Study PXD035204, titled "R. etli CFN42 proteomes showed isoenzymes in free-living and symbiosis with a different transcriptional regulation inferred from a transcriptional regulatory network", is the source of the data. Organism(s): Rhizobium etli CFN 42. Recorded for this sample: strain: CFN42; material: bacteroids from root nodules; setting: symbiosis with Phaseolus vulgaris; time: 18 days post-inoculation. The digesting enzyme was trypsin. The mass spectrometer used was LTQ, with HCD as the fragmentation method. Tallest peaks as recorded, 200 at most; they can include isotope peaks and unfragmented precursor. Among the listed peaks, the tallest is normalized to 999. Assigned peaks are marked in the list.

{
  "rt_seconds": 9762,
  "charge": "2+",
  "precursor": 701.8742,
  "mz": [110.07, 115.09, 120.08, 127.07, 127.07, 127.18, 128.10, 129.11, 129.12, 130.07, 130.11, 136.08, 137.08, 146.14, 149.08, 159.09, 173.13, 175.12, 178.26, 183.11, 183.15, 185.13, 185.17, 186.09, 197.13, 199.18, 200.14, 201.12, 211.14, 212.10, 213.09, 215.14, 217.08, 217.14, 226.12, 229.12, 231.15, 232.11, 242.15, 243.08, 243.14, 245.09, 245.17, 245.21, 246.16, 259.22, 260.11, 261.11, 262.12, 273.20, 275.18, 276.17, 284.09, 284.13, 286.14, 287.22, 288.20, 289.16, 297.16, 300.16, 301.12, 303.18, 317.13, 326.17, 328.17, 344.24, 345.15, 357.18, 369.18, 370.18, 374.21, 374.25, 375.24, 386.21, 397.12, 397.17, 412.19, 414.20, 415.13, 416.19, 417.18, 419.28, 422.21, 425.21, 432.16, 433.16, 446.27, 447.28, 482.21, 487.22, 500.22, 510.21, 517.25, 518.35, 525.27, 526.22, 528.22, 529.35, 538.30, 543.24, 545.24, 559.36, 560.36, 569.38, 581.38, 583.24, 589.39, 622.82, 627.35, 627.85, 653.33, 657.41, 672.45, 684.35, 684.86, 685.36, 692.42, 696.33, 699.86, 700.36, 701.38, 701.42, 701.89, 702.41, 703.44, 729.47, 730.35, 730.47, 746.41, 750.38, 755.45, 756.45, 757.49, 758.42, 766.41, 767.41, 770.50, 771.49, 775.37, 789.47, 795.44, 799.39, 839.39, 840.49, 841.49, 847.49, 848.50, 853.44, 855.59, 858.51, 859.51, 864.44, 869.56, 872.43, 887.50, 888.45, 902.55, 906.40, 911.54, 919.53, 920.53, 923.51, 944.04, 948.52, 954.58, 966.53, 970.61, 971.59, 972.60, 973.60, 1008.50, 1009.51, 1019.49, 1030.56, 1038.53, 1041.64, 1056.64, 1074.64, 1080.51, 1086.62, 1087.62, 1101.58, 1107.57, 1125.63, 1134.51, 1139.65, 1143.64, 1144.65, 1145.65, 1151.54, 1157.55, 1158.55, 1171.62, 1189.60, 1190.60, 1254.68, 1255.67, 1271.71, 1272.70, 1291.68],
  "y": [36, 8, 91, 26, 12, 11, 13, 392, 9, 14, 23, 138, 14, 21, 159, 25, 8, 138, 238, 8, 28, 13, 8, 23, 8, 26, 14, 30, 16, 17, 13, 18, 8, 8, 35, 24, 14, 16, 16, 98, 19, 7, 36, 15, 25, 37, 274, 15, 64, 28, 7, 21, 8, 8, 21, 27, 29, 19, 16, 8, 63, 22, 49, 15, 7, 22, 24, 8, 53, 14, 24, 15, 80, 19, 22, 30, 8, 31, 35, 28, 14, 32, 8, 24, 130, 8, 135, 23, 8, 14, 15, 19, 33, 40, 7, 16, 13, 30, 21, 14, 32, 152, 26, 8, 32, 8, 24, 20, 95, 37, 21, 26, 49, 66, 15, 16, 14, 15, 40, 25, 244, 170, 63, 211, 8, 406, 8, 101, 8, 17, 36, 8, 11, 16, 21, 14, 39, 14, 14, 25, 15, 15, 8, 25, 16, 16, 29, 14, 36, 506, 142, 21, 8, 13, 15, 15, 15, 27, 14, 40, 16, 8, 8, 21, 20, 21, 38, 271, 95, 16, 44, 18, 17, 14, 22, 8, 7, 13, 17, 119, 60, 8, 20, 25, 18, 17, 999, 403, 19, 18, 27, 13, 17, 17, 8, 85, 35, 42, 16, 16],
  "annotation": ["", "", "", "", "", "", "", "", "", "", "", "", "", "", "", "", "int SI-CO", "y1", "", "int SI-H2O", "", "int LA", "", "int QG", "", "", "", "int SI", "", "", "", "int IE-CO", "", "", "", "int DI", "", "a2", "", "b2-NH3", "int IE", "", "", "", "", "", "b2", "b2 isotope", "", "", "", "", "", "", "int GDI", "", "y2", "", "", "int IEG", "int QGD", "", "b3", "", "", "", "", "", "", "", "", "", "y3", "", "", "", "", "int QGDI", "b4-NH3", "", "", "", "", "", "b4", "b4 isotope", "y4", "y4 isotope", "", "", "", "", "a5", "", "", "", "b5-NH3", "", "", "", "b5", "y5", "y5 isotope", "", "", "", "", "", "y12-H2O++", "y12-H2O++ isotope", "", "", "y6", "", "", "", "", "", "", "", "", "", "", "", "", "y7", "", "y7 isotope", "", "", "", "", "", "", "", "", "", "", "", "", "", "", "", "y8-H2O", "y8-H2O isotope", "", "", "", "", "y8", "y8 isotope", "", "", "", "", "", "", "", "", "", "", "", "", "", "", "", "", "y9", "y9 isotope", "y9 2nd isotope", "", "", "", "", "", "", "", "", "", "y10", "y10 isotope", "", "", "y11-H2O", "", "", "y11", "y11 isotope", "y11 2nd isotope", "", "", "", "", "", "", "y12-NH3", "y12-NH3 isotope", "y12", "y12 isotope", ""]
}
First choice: MQGDIEGLLASIR (99%)
PTMs: none | Molecular formula: C59H103N17O20S | Theoretical neutral mass: 1401.7286 Da | Precursor error: +3.7 ppm | Taxon: Rhizobium etli | Neutral mass: 1401.734 Da
Looks chimeric with: FEREELFEAPYLPIVPR (3+, m/z 702.38): y5 581.38, y8 954.58, b8 1080.51, b9 1151.54